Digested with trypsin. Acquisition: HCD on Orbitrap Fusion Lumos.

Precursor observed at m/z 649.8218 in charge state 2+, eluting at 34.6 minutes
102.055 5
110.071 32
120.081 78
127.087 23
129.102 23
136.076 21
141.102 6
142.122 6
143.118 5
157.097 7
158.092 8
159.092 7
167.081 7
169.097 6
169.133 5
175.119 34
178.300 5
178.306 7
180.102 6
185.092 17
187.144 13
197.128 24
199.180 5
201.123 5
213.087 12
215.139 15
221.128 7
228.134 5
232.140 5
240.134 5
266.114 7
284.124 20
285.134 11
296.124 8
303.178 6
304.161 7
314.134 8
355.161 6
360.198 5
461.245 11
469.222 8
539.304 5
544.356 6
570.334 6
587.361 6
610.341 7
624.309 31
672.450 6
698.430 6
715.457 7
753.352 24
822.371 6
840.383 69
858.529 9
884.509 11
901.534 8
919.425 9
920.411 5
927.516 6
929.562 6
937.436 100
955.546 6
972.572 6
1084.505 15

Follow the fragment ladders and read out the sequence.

The uncharged mass of the precursor at m/z 649.8218 (2+) is 1297.629 Da.

y ladder, starting at 19.018 for water plus a proton, read from the C-terminus:
y1 175.119: +156.101 = R
y2 232.140: +57.021 = G
y3 360.198: +128.058 = Q
y4 461.245: +101.047 = T
y5 624.309: +163.064 = Y
y6 753.352: +129.043 = E
y7 840.383: +87.031 = S
y8 937.436: +97.053 = P
y9 1084.505: +147.069 = F
Gap from the last y ion to MH+: 214.13 = a gap consistent with L/I + T

That gives [gap 214.13]FPSEYTQGR; these steps do not settle the rest.

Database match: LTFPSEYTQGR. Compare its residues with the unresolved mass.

The gap of 214.13 is LT, calculated 214.132.
Peptide mass: 1297.630 Da (calculated).

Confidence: secure
Ion assignments: 102.055 -> E immonium, 120.081 -> F immonium, 136.076 -> Y immonium, 157.097 -> PS-28 internal, 158.092 -> y1-17, 167.081 -> PS-18 internal, 175.119 -> y1, 185.092 -> PS internal, 187.144 -> a2, 197.128 -> b2-18, 215.139 -> b2, 232.140 -> y2, 296.124 -> PSE-18 internal, 314.134 -> PSE internal, 360.198 -> y3, 461.245 -> y4, 469.222 -> y8^2, 624.309 -> y5, 753.352 -> y6, 822.371 -> y7-18, 840.383 -> y7, 919.425 -> y8-18, 920.411 -> y8-17, 937.436 -> y8, 1084.505 -> y9